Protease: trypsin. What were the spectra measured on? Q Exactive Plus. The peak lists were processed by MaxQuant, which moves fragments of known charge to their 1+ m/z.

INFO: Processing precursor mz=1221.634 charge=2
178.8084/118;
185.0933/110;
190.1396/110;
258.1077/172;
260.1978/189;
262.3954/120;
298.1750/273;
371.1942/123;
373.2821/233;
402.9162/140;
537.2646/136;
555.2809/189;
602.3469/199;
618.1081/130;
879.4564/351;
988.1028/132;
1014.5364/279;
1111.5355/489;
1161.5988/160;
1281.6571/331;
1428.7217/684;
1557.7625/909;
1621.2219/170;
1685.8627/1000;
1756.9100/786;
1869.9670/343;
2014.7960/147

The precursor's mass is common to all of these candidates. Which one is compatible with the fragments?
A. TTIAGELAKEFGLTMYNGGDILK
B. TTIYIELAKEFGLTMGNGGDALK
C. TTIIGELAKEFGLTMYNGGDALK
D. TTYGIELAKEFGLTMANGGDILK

A (TTIAGELAKEFGLTMYNGGDILK).

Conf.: 0.99
Matched peaks:
1685.8627  y15
1557.7625  y14
1756.9100  y16
1428.7217  y13
1111.5355  y10
879.4564  y8
1869.9670  y17
1281.6571  y12
1014.5364  b10
298.1750  b3-H2O
373.2821  y3
602.3469  y6
260.1978  y2
555.2809  b6-H2O
258.1077  internal-AGE
1161.5988  b11
371.1942  internal-IAGE
185.0933  b2-H2O